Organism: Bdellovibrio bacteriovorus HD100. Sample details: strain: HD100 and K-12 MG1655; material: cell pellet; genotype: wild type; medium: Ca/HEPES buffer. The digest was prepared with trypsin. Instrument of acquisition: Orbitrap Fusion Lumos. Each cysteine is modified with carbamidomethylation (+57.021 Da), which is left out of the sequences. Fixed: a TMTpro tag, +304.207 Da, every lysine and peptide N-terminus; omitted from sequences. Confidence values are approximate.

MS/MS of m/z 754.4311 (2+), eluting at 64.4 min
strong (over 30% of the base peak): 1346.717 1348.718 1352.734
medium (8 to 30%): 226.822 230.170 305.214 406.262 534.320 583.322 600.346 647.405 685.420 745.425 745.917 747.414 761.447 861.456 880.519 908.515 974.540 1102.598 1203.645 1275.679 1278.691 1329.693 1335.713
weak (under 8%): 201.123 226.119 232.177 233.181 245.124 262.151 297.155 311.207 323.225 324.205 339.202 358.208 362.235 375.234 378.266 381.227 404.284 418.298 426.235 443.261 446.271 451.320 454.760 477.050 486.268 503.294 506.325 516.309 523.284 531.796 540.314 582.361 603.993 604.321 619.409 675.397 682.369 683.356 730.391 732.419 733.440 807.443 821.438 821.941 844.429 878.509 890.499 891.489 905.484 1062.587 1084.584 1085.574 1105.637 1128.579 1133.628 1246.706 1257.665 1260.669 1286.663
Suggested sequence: TQLNFPGAISR 99%
Mods: only the fixed ones
Formula: C61[13C]7H111N17[15N]2O19
Calculated monoisotopic mass: 1506.8479 Da
Explained intensity: 43%
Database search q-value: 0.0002
Protein: Uncharacterized protein (Bd2212, Q6ML11)
Position in protein: 737-747
Protein's organism: Bdellovibrio bacteriovorus
Order not fixed by the main ion series: S10-R11
Ions assigned: int(PGA) (226.12), y2-NH3 (245.12), y2 (262.15), intact tag (305.21), int(PGAI) (339.20), y3-NH3 (358.21), y3 (375.23), a1 (378.27), b1 (406.26), int(PGAIS) (426.24), y4 (446.27), y5-NH3 (486.27), y5 (503.29), a2 (506.33), b2-H2O (516.31), b2 (534.32), y6-NH3 (583.32), y6 (600.35), a3 (619.41), b3 (647.41), y7-NH3 (730.39), p-H2O²⁺ (745.43), p-NH3²⁺ (745.92), y7 (747.41), b4 (761.45), y8-NH3 (844.43), y8 (861.46), a5 (880.52), b5-H2O (890.50), b5-NH3 (891.49), b5 (908.52), y9 (974.54), b7 (1062.59), y10-H2O (1084.58), y10-NH3 (1085.57), y10 (1102.60), a8 (1105.64), b8 (1133.63), b9 (1246.71)